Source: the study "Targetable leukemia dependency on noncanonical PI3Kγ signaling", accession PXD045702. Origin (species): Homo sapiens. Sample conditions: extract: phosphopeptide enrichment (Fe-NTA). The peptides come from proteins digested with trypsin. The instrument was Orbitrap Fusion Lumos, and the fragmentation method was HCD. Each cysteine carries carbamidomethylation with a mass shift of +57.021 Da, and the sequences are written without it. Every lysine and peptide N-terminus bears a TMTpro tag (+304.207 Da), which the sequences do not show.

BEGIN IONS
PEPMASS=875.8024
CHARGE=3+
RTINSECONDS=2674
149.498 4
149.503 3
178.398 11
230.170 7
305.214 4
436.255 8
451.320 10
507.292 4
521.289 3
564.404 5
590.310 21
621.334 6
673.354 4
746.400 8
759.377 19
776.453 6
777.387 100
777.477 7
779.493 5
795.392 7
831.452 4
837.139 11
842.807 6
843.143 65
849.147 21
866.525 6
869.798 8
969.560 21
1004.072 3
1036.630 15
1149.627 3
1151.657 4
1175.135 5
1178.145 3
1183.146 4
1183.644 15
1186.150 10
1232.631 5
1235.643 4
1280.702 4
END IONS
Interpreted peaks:
y(1)	451.320
y(2)	564.404
y(4)	779.493
y(5)	866.525
y(7)	1036.630
y(8)	1151.657
y(9)	1280.702
y(12)^2	969.560
b(2)	521.289
b(6)^2	673.354
b(8)^2	795.392
y(13)-H3PO4^2	1004.072
b(3)-H3PO4	590.310
b(8)-H3PO4^2	746.400
b(10)-H3PO4^2	831.452
parent-H3PO4^3	843.143
parent-H2O^3	869.798
intact tag	305.214
Candidate sequences:
- SES[Phospho]PQKEDGLSSQLK (high, 99%)
Elemental formula: C91[13C]21H189N22[15N]6O40P | Calculated mass: 2624.3880 Da | Precursor error: -1.0 ppm | Bond coverage: 9 of 14